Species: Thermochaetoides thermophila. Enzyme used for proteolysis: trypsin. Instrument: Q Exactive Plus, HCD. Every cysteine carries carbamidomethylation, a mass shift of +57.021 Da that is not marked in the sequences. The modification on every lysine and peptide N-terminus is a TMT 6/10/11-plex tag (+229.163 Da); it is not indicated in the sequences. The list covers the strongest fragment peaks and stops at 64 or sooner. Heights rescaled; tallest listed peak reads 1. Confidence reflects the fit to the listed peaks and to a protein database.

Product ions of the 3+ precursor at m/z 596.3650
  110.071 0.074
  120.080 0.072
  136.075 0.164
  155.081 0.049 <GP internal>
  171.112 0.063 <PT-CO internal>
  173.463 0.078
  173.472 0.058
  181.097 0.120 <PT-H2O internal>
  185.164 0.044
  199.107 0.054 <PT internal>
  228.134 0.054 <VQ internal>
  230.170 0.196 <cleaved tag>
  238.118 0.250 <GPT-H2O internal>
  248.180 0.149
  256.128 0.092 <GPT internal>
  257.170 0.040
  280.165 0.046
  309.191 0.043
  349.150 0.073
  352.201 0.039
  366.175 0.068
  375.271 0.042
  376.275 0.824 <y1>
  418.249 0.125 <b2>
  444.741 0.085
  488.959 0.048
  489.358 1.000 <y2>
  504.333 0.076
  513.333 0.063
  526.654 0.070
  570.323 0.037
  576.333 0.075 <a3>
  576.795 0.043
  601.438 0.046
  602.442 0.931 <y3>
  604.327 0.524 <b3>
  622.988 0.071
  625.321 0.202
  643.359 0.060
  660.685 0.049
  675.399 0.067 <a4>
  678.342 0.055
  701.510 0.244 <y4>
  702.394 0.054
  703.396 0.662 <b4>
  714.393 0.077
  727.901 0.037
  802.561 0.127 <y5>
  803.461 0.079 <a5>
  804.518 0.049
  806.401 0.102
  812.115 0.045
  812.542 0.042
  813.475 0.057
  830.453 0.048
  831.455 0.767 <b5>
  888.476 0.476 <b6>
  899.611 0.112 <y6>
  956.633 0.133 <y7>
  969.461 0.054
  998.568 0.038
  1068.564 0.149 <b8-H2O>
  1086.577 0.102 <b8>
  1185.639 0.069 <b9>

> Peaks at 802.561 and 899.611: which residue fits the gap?
Between the peaks lies a gap of 97.050, matching proline (P), for which the residue mass is 97.053.

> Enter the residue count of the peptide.
The peptide has 12 residues.

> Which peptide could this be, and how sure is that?
* STWVQGPTVILK [firm, 99%]

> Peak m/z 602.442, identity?
That's y3 at m/z 602.442, in other words the last 3 residues (ILK), charge 1+.